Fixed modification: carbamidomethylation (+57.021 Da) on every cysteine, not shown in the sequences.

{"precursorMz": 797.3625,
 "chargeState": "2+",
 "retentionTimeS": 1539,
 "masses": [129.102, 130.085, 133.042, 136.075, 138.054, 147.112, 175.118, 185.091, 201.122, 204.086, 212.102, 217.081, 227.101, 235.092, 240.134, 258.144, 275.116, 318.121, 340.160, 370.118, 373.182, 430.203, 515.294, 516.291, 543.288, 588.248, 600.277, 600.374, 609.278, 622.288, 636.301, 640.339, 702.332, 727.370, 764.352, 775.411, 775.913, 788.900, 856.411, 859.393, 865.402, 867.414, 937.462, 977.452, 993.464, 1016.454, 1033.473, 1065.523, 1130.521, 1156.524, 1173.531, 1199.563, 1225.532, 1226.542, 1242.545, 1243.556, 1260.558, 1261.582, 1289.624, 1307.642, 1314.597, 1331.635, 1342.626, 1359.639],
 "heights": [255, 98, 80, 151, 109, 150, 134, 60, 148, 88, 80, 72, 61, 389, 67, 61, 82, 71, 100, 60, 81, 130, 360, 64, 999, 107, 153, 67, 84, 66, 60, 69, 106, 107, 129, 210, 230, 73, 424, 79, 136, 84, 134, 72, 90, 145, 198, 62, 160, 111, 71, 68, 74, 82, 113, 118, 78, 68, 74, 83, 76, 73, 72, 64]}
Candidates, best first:
  RSEGLPSECR[Deamidated]SVTD: very likely, 90%
PTMs: citrullination on R10 | Theoretical neutral mass: 1592.7100 Da | Backbone bonds with an ion: 10 of 13 | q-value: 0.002 | Protein match: Homeodomain-only protein (HOPX, Q9BPY8) | Residues: 60-73 | Taxon: Homo sapiens | Measured neutral mass: 1592.710 Da | Order not fixed by the main ion series: R1-E3, T13-D14
Matched peaks: 235.092 = y2, 373.182 = b3, 430.203 = b4, 543.288 = b5, 640.339 = b6, 727.370 = b7, 856.411 = b8, 1016.454 = b9, 1173.531 = b10, 1260.558 = b11, 1359.639 = b12, 217.081 = y2-H2O, 1242.545 = b11-H2O, 515.294 = a5, 1331.635 = a12, 133.042 = imm. C(cam), 1243.556 = b11-H2O+i

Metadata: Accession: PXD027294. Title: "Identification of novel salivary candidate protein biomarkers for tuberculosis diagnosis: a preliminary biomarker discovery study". Derived from Homo sapiens. The sample: material: saliva. The protein sample was treated with trypsin for digestion. Instrument used: Q Exactive. Fragmentation used: HCD.